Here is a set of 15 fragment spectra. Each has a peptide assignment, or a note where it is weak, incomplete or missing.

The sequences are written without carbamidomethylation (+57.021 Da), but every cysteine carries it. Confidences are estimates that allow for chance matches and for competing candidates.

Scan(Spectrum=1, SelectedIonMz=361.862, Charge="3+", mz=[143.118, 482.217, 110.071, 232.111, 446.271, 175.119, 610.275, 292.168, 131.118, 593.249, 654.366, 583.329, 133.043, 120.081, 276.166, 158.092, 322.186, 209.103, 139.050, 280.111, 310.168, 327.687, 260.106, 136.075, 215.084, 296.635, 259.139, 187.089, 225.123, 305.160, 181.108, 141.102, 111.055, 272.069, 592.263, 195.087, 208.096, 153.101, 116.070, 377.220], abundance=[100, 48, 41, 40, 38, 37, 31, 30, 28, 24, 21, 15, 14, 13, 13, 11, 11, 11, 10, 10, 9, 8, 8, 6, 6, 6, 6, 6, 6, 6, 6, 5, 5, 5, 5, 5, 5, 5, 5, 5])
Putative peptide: no confident match

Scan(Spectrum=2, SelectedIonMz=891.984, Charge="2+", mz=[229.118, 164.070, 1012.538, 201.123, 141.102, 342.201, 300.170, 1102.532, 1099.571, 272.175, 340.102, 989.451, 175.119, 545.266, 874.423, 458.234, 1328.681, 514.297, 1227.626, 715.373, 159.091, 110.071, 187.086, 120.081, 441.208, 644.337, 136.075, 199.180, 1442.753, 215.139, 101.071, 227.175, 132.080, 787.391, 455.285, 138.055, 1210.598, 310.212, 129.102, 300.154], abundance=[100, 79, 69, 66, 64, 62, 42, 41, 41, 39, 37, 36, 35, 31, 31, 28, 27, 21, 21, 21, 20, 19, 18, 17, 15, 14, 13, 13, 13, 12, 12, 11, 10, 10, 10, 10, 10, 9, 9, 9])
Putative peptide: no peptide assigned

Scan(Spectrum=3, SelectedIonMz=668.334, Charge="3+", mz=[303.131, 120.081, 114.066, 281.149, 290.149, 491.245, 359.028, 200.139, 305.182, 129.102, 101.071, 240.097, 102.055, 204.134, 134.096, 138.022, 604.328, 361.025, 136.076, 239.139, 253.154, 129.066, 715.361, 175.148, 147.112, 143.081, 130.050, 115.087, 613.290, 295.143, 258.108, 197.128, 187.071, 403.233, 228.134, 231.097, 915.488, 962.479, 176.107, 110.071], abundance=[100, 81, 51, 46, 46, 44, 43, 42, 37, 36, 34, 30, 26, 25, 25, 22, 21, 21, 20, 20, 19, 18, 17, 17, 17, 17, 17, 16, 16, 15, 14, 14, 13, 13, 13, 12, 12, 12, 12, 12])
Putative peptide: not identified

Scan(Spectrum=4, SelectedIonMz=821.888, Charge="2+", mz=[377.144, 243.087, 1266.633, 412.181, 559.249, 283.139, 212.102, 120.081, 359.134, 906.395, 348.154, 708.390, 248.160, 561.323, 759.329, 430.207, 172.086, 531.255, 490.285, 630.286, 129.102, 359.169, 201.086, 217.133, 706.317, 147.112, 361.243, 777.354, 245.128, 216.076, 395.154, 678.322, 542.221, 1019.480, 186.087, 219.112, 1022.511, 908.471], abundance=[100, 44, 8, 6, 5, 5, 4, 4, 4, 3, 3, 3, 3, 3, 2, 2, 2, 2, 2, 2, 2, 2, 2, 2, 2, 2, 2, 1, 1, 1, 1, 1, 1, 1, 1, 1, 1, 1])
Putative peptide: not identified

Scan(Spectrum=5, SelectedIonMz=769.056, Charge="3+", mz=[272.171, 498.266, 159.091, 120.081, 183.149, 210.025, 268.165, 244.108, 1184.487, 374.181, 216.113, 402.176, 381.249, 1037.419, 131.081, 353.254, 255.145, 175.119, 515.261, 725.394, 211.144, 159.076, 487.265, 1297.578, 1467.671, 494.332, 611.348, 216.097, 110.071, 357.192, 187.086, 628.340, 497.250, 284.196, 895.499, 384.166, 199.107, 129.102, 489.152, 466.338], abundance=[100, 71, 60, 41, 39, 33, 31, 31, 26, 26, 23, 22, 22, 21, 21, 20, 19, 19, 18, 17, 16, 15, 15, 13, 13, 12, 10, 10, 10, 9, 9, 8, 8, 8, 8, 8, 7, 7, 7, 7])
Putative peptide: unidentified

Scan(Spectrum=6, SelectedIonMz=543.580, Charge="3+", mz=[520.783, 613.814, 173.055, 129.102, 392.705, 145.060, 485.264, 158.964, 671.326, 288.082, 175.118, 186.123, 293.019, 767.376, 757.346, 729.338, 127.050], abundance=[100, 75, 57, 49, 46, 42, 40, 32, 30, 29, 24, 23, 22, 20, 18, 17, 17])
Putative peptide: no confident match

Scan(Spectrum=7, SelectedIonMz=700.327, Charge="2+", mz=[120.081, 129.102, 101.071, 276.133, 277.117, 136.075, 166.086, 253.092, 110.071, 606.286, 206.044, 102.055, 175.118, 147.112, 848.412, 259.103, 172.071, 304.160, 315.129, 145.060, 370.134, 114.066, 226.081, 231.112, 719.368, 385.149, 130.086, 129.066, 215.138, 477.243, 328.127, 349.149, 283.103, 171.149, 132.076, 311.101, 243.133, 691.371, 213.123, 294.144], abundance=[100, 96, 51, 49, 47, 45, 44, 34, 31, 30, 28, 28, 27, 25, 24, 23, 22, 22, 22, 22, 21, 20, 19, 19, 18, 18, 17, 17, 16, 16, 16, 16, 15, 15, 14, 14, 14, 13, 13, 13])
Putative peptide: unknown

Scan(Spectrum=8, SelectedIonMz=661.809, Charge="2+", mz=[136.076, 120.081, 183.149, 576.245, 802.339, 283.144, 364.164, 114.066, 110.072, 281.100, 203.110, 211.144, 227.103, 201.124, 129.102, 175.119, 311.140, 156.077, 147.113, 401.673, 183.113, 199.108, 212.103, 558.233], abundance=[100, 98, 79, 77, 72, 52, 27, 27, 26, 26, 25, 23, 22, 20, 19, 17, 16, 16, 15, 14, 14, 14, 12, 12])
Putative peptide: none found

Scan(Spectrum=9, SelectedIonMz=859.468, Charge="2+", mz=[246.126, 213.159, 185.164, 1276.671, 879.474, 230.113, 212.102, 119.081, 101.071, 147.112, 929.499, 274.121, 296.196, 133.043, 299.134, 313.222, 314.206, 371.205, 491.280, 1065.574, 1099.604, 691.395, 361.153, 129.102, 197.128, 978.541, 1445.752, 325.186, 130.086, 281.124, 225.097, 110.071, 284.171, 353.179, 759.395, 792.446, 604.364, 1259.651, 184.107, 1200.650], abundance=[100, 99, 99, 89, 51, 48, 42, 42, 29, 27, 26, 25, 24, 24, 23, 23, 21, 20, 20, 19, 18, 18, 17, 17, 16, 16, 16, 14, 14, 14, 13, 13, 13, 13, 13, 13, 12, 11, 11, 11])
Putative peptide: unknown

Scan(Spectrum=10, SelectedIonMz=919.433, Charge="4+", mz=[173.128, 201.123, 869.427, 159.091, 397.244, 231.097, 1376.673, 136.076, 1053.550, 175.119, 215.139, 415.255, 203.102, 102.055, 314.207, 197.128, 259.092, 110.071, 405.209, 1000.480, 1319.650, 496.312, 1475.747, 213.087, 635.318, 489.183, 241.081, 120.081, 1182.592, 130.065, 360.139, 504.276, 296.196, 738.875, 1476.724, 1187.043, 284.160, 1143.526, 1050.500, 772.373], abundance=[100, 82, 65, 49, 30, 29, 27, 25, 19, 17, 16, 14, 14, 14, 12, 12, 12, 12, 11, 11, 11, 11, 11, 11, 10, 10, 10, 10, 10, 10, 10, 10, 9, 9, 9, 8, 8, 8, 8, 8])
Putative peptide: unassigned

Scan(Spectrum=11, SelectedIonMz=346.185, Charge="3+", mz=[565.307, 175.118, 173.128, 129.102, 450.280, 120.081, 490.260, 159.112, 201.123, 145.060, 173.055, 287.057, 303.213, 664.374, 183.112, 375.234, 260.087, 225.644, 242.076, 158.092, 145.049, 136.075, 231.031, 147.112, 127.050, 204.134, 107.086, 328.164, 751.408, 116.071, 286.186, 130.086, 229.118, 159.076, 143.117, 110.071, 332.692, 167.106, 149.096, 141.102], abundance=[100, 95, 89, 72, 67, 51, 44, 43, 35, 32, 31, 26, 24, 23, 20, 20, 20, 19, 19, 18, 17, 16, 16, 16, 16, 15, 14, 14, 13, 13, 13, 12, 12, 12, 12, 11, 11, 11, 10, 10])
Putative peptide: no peptide assigned

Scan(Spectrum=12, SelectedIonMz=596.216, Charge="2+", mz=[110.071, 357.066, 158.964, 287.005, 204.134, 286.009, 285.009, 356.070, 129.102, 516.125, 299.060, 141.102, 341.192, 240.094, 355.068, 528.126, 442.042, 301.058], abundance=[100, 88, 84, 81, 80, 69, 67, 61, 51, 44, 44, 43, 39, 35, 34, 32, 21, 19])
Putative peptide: CYTCDQCGK
Estimated confidence: tentative, 50%
Fragment ions:
y2: 204.13
y1-H2O: 129.10

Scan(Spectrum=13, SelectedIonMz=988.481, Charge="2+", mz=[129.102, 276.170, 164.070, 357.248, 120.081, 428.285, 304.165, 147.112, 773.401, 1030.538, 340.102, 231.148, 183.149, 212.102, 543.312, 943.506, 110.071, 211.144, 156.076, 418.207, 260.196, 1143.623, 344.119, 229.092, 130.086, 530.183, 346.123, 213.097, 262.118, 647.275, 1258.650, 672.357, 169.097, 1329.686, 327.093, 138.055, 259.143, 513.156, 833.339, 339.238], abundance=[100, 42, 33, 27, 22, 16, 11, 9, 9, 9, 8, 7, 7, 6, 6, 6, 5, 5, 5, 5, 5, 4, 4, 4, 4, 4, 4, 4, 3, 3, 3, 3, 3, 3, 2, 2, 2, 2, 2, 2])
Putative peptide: no reliable match

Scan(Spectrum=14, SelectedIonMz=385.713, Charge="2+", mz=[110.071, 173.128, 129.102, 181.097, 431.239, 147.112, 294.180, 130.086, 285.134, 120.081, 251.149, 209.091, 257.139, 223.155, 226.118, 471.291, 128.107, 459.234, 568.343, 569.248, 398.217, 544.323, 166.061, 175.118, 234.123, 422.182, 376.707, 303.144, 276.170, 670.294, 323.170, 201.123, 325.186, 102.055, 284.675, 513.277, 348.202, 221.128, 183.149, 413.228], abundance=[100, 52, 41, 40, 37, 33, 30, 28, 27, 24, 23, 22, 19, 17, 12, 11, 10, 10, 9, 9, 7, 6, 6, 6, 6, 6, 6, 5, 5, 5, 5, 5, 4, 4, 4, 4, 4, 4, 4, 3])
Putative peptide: not identified

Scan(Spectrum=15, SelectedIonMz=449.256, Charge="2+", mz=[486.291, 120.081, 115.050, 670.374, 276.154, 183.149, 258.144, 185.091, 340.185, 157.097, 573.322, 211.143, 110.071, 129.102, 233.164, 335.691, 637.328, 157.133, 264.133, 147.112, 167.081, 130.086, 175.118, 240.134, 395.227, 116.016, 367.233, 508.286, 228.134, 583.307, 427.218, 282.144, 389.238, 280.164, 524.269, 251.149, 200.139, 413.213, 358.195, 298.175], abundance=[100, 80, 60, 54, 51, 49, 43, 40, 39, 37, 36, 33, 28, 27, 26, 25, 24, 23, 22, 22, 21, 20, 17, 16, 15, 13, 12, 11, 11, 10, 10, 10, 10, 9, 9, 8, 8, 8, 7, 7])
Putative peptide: unknown

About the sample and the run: organism=Rattus norvegicus. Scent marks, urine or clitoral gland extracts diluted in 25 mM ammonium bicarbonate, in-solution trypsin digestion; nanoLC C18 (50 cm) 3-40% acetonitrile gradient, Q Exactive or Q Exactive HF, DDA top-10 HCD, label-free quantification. The digestion used trypsin.